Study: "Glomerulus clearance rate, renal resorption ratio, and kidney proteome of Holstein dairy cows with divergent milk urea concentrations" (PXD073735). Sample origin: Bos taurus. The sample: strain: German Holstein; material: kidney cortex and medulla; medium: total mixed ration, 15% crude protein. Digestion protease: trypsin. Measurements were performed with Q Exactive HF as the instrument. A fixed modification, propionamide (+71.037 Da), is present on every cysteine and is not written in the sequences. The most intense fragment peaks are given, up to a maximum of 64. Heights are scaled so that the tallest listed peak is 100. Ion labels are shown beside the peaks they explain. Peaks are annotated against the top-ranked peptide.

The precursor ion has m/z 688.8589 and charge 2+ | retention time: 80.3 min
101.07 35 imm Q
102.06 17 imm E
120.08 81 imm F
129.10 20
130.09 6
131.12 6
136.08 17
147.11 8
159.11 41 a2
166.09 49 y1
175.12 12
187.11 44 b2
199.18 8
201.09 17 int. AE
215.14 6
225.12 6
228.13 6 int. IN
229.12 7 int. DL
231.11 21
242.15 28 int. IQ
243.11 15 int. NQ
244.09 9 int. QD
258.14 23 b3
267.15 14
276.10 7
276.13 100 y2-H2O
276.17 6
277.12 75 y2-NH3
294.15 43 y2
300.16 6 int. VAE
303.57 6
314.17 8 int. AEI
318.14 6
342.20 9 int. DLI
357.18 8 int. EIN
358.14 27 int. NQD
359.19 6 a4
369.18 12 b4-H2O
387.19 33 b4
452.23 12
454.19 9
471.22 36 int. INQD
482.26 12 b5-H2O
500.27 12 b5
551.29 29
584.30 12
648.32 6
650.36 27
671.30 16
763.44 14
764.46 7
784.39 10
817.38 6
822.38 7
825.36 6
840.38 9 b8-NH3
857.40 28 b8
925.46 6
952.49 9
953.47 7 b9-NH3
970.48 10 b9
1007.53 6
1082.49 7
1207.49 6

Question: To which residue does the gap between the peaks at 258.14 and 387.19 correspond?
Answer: The peaks are 129.05 apart, matching glutamate (E) with residue mass 129.04.

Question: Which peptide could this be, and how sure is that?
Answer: {"SVAEINQDLIQF": "near certain"}

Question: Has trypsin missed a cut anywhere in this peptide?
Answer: The peptide contains none.

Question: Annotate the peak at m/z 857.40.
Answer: The ion b8 accounts for m/z 857.40: the first 8 residues (SVAEINQD), charge 1+.

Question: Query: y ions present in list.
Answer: y1 and y2.